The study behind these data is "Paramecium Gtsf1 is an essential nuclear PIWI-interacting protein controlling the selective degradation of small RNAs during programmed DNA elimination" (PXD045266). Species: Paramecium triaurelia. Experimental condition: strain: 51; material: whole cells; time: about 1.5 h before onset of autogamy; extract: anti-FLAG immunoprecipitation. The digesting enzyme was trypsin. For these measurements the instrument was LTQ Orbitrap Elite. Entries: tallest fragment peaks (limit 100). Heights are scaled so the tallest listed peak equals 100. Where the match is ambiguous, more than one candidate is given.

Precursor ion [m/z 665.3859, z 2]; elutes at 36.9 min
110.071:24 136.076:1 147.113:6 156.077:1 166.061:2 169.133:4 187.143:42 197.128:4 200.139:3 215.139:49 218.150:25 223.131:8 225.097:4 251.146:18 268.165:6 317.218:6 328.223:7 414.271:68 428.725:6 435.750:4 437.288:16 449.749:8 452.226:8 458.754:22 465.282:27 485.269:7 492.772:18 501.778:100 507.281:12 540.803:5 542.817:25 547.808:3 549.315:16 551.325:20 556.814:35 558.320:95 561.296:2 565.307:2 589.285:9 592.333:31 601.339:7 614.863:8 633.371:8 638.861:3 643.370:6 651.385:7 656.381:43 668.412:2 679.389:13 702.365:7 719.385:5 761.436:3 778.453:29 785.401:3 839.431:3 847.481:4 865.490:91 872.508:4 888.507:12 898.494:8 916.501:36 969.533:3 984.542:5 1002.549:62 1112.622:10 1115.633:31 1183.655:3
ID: TILHSVQHPVAK (leaning); TILHSVQHPAVK (doubtful)
These differ by one swap of neighbours.
Measured neutral mass: 1328.757 Da
Ions assigned (best match):
y1	147.113
y2	218.150
y3	317.218
y4	414.271
y5	551.325
y6	679.389
y7	778.453
y8	865.490
y9	1002.549
y9^2	501.778
y10	1115.633
y10^2	558.320
y11^2	614.863
b2	215.139
b3	328.223
b4	465.282
b6	651.385
b8	916.501
b8^2	458.754
b9^2	507.281
b10	1112.622
b10^2	556.814
b11	1183.655
b11^2	592.333
y2-H2O	200.139
y8-H2O	847.481
y9-H2O	984.542
y9-H2O^2	492.772
y10-H2O^2	549.315
b2-H2O	197.128
b6-H2O	633.371
b7-H2O	761.436
b8-H2O	898.494
b8-H2O^2	449.749
b10-H2O^2	547.808
a2	187.143
a4	437.288
a8	888.507
parent-H2O^2	656.381
internal HS	225.097
internal PVA	268.165
internal HSVQ	452.226
imm. H	110.071